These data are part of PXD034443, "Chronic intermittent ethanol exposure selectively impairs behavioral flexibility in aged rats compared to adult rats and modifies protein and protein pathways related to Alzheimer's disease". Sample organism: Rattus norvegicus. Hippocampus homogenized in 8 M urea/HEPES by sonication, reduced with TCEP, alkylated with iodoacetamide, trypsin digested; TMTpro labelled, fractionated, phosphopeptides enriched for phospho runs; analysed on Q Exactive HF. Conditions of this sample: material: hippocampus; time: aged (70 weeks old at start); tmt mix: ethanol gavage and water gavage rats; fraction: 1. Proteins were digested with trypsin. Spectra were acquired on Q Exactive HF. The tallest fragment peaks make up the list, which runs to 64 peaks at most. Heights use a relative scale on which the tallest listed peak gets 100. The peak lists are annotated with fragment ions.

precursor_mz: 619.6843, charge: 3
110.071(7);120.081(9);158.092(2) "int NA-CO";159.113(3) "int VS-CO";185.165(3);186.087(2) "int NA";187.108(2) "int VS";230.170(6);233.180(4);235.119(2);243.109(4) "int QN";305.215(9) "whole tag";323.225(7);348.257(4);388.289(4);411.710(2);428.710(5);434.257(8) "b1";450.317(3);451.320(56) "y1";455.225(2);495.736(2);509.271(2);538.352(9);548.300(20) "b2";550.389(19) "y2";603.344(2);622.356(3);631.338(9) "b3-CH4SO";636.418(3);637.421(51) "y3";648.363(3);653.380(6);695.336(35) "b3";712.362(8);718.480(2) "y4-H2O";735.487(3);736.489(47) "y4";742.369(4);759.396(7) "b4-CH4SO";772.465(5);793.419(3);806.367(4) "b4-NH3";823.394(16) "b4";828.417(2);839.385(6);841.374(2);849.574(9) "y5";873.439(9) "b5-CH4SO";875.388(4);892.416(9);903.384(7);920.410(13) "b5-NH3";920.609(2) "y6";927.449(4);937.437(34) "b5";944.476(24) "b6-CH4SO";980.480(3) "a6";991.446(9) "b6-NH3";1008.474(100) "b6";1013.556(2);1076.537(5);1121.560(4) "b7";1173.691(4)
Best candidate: (tmtpro)-ENM(ox)QNAIVSVK(tmtpro) (firm)
PTMs: a TMTpro tag on the N-terminus, oxidation on M3 and a TMTpro tag on K11
Molecular formula: C67[13C]14H139N17[15N]4O25S
Calculated monoisotopic mass: 1856.0323 Da
Precursor mass error: -0.7 ppm
Explained intensity: 76%
Backbone bonds with an ion: 10 of 10
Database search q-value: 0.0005
Protein: Inactive phospholipase C-like protein 1 (Plcl1, Q62688)
Location: 903-913
Protein's organism: Rattus norvegicus
Precursor neutral mass: 1856.031 Da
Stretches of unproven order: none